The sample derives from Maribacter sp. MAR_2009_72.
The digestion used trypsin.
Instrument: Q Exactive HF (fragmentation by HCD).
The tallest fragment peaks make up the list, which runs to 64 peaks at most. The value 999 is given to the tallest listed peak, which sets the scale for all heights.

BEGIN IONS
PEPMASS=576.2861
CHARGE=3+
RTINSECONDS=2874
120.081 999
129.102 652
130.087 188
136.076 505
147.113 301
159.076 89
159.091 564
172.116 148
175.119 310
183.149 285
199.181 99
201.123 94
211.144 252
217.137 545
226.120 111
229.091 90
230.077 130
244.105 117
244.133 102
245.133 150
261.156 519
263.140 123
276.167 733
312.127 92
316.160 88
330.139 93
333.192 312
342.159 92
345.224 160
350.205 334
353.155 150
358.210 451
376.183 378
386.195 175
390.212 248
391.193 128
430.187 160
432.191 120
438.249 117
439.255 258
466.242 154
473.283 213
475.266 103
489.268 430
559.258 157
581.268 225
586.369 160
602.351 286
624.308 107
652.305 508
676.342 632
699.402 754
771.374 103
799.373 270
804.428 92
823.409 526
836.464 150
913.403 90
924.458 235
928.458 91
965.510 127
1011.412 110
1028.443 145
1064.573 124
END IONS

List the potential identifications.
ASGHIDAFNDPLIDNK
Confidence in the match: 99%

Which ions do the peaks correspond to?
Imm-F (120.081); y6 (699.402); y1-H2O (129.102); b13^2 (676.342); y2 (261.156); b7 (652.305); y4 (489.268); y3 (376.183); y6^2 (350.205); y1 (147.113); y5 (602.351); internal-PL-CO (183.149); b8 (799.373); internal-DPLI (439.255); internal-PL (211.144); b6 (581.268); y1-NH3 (130.087); b5 (466.242); b4 (353.155); b10 (1028.443); internal-ND (230.077); a5 (438.249); b10-NH3 (1011.412); a7 (624.308); a8 (771.374); b2 (159.076)
Likely interfering peptide: GGNTFVWDTR, 2+, precursor 576.78. Ions: y1 (175.119); b3 (229.091); y2 (276.167); b4 (330.139); y3 (391.193); y6 (823.409); y7 (924.458)